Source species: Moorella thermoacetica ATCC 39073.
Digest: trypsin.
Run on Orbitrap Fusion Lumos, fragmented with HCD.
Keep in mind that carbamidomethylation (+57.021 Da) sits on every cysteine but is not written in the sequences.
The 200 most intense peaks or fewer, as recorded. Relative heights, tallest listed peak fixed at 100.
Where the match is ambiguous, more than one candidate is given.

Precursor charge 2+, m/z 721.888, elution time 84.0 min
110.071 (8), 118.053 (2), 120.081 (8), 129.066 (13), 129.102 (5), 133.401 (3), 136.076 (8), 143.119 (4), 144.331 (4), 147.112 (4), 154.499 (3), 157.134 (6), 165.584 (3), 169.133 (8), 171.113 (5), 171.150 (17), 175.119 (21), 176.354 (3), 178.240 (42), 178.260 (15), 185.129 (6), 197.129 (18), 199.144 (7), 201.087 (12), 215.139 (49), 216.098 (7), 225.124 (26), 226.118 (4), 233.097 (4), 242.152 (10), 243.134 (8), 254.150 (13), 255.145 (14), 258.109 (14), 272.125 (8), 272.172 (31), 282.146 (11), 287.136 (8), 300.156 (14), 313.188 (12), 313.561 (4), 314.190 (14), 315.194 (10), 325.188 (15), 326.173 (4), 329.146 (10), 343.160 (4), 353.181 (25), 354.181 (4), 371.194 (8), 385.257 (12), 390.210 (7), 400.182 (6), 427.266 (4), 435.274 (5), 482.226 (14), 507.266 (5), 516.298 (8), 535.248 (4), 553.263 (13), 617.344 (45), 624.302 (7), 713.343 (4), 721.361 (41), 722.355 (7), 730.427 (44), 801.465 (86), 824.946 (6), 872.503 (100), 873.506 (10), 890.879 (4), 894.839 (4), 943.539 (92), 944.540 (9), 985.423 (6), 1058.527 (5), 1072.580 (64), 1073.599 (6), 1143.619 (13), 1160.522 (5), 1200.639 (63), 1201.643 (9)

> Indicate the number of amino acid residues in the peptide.
The peptide has 14 residues.

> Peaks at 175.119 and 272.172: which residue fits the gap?
The peaks are 97.053 apart, matching proline (P) with residue mass 97.053.

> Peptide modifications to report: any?
Negative.

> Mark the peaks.
129.066  int GA
143.119  int LG-28
157.134  int AI-28
171.113  int LG
175.119  y1
185.129  int AI
201.087  int AE
215.139  a2
225.124  b2-18
233.097  int TM
242.152  int LGA
243.134  b2
255.145  y2-17
258.109  int GAE
272.125  int AEA
272.172  y2
282.146  b3-18
300.156  b3
329.146  int GAEA
343.160  int AEAA
353.181  b4-18
354.181  b4-18 M+1
371.194  b4
385.257  y3
482.226  b5-18
516.298  y4
553.263  b6-18
617.344  y5
624.302  b7-18
713.343  b8
730.427  y6
801.465  y7
872.503  y8
873.506  y8 M+1
943.539  y9
944.540  y9 M+1
1058.527  b11
1072.580  y10
1143.619  y11
1200.639  y12
1201.643  y12 M+1

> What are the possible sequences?
- ELGAEAAAITMLPR	0.99

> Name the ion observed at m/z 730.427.
The peak at m/z 730.427 is assigned to y6, which represents the last 6 residues (ITMLPR), charge 1+.